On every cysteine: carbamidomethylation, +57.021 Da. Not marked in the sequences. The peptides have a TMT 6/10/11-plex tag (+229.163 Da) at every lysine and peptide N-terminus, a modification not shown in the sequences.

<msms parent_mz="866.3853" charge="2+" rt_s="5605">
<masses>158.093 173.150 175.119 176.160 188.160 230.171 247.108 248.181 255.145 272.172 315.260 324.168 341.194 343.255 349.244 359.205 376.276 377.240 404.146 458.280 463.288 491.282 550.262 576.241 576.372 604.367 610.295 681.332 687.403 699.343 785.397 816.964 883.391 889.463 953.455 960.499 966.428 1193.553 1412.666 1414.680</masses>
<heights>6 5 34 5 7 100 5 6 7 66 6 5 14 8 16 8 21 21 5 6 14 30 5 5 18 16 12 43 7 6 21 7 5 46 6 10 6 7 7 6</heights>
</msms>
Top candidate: FNLM(+15.99)SDAPGDS(+79.97)PR
Probability correct: 99%
Formula: C67[13C]4H112N18[15N]O27PS
Monoisotopic mass: 1730.7538 Da
Organism: Mus musculus
Order taken from the database: M4-D6, A7-S11
What each peak is:
intact tag 230.171
y2 272.172
b6-CH4SO 889.463
y7-H3PO4 681.332
y1 175.119
b2 491.282
b1 377.240
a3 576.372
b3 604.367
a1 349.244
y3-H3PO4 341.194
a2 463.288
y6-H3PO4 610.295
b7-CH4SO 960.499
b4-CH4SO 687.403
y2-NH3 255.145
b6 953.455
y1-NH3 158.093
y9-H3PO4 883.391

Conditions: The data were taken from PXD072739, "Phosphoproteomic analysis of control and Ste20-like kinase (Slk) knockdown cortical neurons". The sample derives from Mus musculus. Experimental condition: material: cultured cortical neurons; time: 14-15 days in vitro; medium: Basal Medium Eagle with B-27, FBS, glucose, L-glutamine; extract: phosphopeptide enrichment; mixed conditions: control vector (channels 126-128C) and Slk knockdown shRNA (channels 129N-131). Digestion protease: trypsin. Peptides were fragmented with HCD and the spectra were recorded on Q Exactive.